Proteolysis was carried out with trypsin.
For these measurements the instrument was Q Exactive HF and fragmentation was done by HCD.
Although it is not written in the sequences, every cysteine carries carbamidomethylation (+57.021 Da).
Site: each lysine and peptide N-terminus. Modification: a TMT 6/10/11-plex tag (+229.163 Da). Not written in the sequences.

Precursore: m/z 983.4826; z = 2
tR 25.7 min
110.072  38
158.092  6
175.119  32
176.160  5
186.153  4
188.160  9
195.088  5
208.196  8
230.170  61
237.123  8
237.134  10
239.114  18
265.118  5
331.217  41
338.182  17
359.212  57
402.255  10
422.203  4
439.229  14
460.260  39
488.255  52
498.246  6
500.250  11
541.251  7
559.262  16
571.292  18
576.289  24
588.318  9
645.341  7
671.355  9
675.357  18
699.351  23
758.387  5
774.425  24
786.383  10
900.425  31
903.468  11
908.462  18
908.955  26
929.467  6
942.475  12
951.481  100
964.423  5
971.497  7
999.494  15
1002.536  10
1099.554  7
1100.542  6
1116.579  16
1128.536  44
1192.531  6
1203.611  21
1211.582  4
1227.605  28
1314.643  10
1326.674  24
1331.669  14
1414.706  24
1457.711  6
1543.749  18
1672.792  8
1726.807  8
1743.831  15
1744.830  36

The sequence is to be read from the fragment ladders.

The precursor at m/z 983.4826 with charge 2+ has a neutral mass of 1964.951 Da.

The y-ion series, read from the C-terminus, with a start of 19.018 (water plus a proton):
y1 175.119: +156.101 = R
y2 338.182: +163.063 = Y
y3 439.229: +101.047 = T
y4 576.289: +137.060 = H
y5 675.357: +99.068 = V
y6 774.425: +99.068 = V
y7 903.468: +129.043 = E
y8 1002.536: +99.068 = V
y9 1116.579: +114.043 = N
y10 1203.611: +87.032 = S
y11 1331.669: +128.058 = Q
Subtracting the last y ion from MH+: 634.29 = a gap of unknown composition

In the b series, reading runs from the N-terminus and begins at a proton (1.007):
b1 359.212: +358.205 = E with the terminal +229.16
b2 488.255: +129.043 = E
b? 964.423: +476.168 = a gap of unknown composition
b? 1192.531: +228.108 = tentatively D + L/I, or E + V, or M + P, order unknown

Between the cleavages of b 488.255 and y 1331.669, by the precursor mass: 147.04 = M(+15.99)

Peptide: EEM(+15.99)QSNVEVVHTYR | calculated mass: 1964.946 Da.

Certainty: 99%
Fragment ions: 110.072: imm(H); 158.092: y(1)-NH3; 175.119: y(1); 230.170: cleaved tag; 237.123: int TY-CO; 237.134: int VH; 239.114: int HT; 265.118: int TY; 331.217: a(1); 338.182: y(2); 359.212: b(1); 422.203: y(3)-NH3; 439.229: y(3); 460.260: a(2); 488.255: b(2); 559.262: y(4)-NH3; 571.292: b(3)-CH4SO; 576.289: y(4); 675.357: y(5); 699.351: b(4)-CH4SO; 774.425: y(6); 786.383: b(5)-CH4SO; 900.425: b(6)-CH4SO; 903.468: y(7); 951.481: parent-CH4SO^2+; 964.423: b(6); 999.494: b(7)-CH4SO; 1002.536: y(8); 1099.554: y(9)-NH3; 1116.579: y(9); 1128.536: b(8)-CH4SO; 1192.531: b(8); 1203.611: y(10); 1227.605: b(9)-CH4SO; 1314.643: y(11)-NH3; 1326.674: b(10)-CH4SO; 1331.669: y(11); 1414.706: y(12)-CH4SO; 1543.749: y(13)-CH4SO